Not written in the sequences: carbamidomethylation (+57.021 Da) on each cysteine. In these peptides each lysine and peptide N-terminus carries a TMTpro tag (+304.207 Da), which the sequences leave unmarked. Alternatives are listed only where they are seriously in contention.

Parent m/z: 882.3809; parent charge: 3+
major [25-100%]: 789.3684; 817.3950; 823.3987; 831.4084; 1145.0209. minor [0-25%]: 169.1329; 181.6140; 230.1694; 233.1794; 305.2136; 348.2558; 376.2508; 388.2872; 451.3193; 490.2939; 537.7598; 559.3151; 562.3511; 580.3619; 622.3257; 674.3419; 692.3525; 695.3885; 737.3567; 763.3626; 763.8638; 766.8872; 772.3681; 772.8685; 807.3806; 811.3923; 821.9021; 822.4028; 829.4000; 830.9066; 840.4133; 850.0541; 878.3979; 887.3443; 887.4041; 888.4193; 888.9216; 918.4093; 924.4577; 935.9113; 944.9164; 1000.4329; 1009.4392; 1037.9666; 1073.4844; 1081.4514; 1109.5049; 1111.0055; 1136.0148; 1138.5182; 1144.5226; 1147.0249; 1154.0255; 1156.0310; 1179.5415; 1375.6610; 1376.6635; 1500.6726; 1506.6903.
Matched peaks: 451.3193 = y1 | 580.3619 = y2 | 695.3885 = y3 | 924.4577 = y5 | 376.2508 = b1 | 490.2939 = b2 | 887.3443 = b5 | 562.3511 = y2-H2O | 1179.5415 = y8-H3PO4 | 1375.6610 = y10-H3PO4 | 830.9066 = y12-H3PO4 2+ | 888.4193 = y13-H3PO4 2+ | 559.3151 = b3-H3PO4 | 674.3419 = b4-H3PO4 | 789.3684 = b5-H3PO4 | 918.4093 = b6-H3PO4 | 537.7598 = b7-H3PO4 2+ | 348.2558 = a1 | 305.2136 = cleaved tag | 888.9216 = y13-H3PO4 2+ isotope | 1376.6635 = y10-H3PO4 isotope
Proposed peptides:
* ANS[Phospho]DDERPVAS[Phospho]DNDDEK [0.99]
PTMs: phosphorylation on S3 and phosphorylation on S11 | Theoretical neutral mass: 2644.1188 Da | Mass error: +0.8 ppm | Share of listed intensity explained: 32% | Cleavages seen: 7 of 16 | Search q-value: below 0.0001 | Protein: RNA polymerase-associated protein LEO1 (LEO1, Q8WVC0) | Taxon: Homo sapiens | Observed mass: 2644.121 Da | Order not shown by the fragments: S3-D5, E6-D12, N13-D14

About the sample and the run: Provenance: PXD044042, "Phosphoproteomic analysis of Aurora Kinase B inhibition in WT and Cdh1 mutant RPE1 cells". The analysed material came from Homo sapiens. Recorded for this sample: strain: RPE1; material: cells; tmt mix: wild type and Cdh1 mutant, barasertib and untreated. The protease here was trypsin. The instrument was Orbitrap Eclipse, and the fragmentation method was HCD.